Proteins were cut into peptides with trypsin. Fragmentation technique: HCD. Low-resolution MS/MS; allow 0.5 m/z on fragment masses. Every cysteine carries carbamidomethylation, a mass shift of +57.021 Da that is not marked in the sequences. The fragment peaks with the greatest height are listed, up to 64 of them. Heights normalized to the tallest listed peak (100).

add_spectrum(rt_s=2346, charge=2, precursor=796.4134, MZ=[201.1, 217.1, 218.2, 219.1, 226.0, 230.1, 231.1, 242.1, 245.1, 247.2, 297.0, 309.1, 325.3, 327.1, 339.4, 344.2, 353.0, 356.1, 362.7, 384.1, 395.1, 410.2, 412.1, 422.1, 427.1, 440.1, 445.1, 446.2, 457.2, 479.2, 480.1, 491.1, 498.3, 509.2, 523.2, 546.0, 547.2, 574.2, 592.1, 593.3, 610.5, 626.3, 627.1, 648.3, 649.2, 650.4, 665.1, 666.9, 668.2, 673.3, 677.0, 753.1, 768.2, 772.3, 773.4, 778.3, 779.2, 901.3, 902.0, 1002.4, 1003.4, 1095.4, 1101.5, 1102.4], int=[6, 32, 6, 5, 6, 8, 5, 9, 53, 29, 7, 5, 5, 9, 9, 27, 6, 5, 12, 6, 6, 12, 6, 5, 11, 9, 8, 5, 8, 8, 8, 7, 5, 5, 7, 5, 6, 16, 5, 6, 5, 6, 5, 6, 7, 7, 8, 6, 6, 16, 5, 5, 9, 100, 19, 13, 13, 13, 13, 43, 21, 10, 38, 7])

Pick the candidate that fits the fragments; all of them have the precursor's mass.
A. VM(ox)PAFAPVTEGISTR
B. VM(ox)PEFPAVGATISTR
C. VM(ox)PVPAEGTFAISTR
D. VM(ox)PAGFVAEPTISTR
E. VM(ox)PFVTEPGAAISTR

VM(ox)PFVTEPGAAISTR, choice E. The b and y ions that match come to 4 for A, 5 for B, 6 for C, 3 for D and 9 for E.

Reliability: 0.99
Labelled peaks: b_2 at 247.2, b_3 at 344.2, b_4 at 491.1, y_5 at 547.2, b_6-H2O or y_13^2 at 673.3, y_8 at 772.3, y_8 M+1 at 773.4, y_9 at 901.3, y_10 at 1002.4, y_10 M+1 at 1003.4, y_11 at 1101.5, y_11 M+1 at 1102.4